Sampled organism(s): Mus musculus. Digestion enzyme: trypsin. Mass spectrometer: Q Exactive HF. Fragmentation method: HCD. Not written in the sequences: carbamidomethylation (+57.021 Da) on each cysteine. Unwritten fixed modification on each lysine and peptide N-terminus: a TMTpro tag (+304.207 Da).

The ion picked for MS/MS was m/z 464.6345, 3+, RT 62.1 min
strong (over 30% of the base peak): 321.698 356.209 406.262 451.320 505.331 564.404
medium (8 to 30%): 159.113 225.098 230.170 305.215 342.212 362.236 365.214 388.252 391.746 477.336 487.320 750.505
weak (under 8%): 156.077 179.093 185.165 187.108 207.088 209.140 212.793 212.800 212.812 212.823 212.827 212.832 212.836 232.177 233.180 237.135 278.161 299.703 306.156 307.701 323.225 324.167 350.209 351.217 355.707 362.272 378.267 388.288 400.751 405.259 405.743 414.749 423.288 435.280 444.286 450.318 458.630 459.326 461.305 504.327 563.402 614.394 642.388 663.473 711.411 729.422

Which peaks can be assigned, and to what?
y1 +K: 451.320
y2 +I: 564.404
y3 +V: 663.473
y4 +S: 750.505
y5^2 +H: 444.286
b1 +T: 406.262
b2 +V: 505.331
b3 +H: 642.388
b3^2: 321.698
b4 +S: 729.422
b4^2: 365.214
b5^2 +V: 414.749
y5-H2O^2: 435.280
b2-H2O: 487.320
b4-H2O: 711.411
b4-H2O^2: 356.209
b5-H2O^2: 405.743
a1: 378.267
a2: 477.336
a3: 614.394
precursor-H2O^3: 458.630
int(SV-CO): 159.113
int(SV): 187.108
int(HS-H2O): 207.088
int(VH-CO): 209.140
int(HS): 225.098
int(VH): 237.135
int(VHS-H2O): 306.156
int(VHS): 324.167
tag ion: 305.215

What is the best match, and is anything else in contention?
1) TVHSVIK	very strong, 99%

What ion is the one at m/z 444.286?
The signal at m/z 444.286 is annotated y5^2: the last 5 residues (HSVIK), charge 2+.

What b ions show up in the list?
b1, b2, b3, b4 and b5.

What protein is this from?
N-acetylgalactosaminyltransferase 7 (Galnt7, Q80VA0), residues 226 to 232.